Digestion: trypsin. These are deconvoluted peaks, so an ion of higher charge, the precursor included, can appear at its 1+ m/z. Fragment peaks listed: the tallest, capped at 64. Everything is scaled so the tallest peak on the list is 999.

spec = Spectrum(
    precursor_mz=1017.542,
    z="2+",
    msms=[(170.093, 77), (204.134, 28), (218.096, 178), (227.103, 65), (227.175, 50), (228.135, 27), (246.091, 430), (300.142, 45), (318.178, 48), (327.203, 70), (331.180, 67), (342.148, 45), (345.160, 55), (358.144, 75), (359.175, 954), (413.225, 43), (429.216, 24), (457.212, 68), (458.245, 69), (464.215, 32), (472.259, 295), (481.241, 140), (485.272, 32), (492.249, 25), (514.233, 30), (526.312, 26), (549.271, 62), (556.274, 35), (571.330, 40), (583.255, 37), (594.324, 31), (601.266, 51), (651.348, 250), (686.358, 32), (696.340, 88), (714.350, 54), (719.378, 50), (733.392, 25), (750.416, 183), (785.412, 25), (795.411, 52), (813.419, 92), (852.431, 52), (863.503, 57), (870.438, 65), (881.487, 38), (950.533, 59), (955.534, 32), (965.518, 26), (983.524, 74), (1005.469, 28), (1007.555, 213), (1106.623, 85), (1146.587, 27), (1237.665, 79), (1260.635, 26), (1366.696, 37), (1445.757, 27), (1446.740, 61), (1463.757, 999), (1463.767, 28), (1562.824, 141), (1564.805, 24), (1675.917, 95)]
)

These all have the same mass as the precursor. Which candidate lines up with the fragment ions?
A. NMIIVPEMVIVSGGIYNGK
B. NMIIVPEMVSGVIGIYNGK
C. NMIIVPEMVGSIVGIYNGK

C
For the b and y ions, the match counts are 17 for A, 17 for B and 19 for C.

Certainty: secure
Annotation: y2 at 204.134, y3 at 318.178, y4 at 481.241, y5 at 594.324, y6 at 651.348, y7 at 750.416, y8 at 863.503, y9 at 950.533, y10 at 1007.555, y11 at 1106.623, y12 at 1237.665, y13 at 1366.696, y14 at 1463.757, y15 at 1562.824, y16 at 1675.917, b2 at 246.091, b3 at 359.175, b4 at 472.259, b5 at 571.330, y4-NH3 at 464.215, y7-NH3 at 733.392, y14-H2O at 1445.757, y14-NH3 at 1446.740, b3-NH3 at 342.148, a2 at 218.096, a3 at 331.180, internal PE at 227.103, internal II at 227.175, internal PEM at 358.144, internal VPEM at 457.212, internal PEMVG at 514.233, internal PEMVGS at 601.266